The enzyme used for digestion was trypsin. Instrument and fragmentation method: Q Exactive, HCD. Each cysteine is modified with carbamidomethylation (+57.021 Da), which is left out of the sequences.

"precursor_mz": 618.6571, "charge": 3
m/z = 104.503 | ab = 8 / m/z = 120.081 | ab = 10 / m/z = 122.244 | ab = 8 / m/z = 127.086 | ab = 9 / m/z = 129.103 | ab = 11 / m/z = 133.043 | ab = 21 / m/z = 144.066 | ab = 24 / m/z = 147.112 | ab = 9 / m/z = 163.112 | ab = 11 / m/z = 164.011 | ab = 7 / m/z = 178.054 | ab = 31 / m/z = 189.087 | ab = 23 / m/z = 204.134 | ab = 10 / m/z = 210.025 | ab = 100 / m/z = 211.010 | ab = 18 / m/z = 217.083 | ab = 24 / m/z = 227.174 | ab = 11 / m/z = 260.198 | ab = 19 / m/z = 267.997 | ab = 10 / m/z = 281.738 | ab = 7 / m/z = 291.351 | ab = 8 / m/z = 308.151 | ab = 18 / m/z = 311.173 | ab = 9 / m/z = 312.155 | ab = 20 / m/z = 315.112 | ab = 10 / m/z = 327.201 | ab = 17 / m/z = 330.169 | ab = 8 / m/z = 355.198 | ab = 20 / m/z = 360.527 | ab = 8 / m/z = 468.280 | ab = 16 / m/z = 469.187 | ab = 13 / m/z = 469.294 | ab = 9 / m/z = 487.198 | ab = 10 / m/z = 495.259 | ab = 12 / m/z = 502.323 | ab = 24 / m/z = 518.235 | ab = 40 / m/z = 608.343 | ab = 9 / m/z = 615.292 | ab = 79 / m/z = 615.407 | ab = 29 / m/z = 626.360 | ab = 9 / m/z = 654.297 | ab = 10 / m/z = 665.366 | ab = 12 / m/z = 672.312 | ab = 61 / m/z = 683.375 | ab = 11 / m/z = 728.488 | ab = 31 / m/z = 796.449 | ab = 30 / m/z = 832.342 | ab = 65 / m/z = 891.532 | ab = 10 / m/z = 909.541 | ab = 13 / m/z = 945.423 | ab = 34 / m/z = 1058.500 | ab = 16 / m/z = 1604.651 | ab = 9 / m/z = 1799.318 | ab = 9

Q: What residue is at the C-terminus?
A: Lysine (K).

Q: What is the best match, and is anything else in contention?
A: LGLSAPSGILLCGPPGCGK
Confidence: secure

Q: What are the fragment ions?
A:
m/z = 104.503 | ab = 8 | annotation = n/a / m/z = 120.081 | ab = 10 | annotation = n/a / m/z = 122.244 | ab = 8 | annotation = n/a / m/z = 127.086 | ab = 9 | annotation = n/a / m/z = 129.103 | ab = 11 | annotation = y1-H2O / m/z = 133.043 | ab = 21 | annotation = imm C(cam) / m/z = 144.066 | ab = 24 | annotation = n/a / m/z = 147.112 | ab = 9 | annotation = y1 / m/z = 163.112 | ab = 11 | annotation = n/a / m/z = 164.011 | ab = 7 | annotation = n/a / m/z = 178.054 | ab = 31 | annotation = n/a / m/z = 189.087 | ab = 23 | annotation = n/a / m/z = 204.134 | ab = 10 | annotation = y2 / m/z = 210.025 | ab = 100 | annotation = n/a / m/z = 211.010 | ab = 18 | annotation = n/a / m/z = 217.083 | ab = 24 | annotation = n/a / m/z = 227.174 | ab = 11 | annotation = IL internal / m/z = 260.198 | ab = 19 | annotation = n/a / m/z = 267.997 | ab = 10 | annotation = n/a / m/z = 281.738 | ab = 7 | annotation = n/a / m/z = 291.351 | ab = 8 | annotation = n/a / m/z = 308.151 | ab = 18 | annotation = y6++ / m/z = 311.173 | ab = 9 | annotation = n/a / m/z = 312.155 | ab = 20 | annotation = n/a / m/z = 315.112 | ab = 10 | annotation = CGP internal / m/z = 327.201 | ab = 17 | annotation = n/a / m/z = 330.169 | ab = 8 | annotation = n/a / m/z = 355.198 | ab = 20 | annotation = PSGI internal / m/z = 360.527 | ab = 8 | annotation = n/a / m/z = 468.280 | ab = 16 | annotation = PSGIL internal / m/z = 469.187 | ab = 13 | annotation = PPGCG internal / m/z = 469.294 | ab = 9 | annotation = n/a / m/z = 487.198 | ab = 10 | annotation = n/a / m/z = 495.259 | ab = 12 | annotation = n/a / m/z = 502.323 | ab = 24 | annotation = n/a / m/z = 518.235 | ab = 40 | annotation = y5 / m/z = 608.343 | ab = 9 | annotation = b7-H2O / m/z = 615.292 | ab = 79 | annotation = y6 / m/z = 615.407 | ab = 29 | annotation = n/a / m/z = 626.360 | ab = 9 | annotation = b7 / m/z = 654.297 | ab = 10 | annotation = n/a / m/z = 665.366 | ab = 12 | annotation = b8-H2O / m/z = 672.312 | ab = 61 | annotation = y7 / m/z = 683.375 | ab = 11 | annotation = b8 / m/z = 728.488 | ab = 31 | annotation = n/a / m/z = 796.449 | ab = 30 | annotation = b9 / m/z = 832.342 | ab = 65 | annotation = y8 / m/z = 891.532 | ab = 10 | annotation = b10-H2O / m/z = 909.541 | ab = 13 | annotation = b10 / m/z = 945.423 | ab = 34 | annotation = y9 / m/z = 1058.500 | ab = 16 | annotation = y10 / m/z = 1604.651 | ab = 9 | annotation = n/a / m/z = 1799.318 | ab = 9 | annotation = n/a

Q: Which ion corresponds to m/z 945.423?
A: The ion y9 gives the peak at m/z 945.423; it corresponds to the last 9 residues (LCGPPGCGK), charge 1+.

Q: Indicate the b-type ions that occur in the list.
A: b7, b8, b9 and b10.

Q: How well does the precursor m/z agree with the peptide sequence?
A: The calculated m/z is 618.6586, so the error is -2.4 ppm.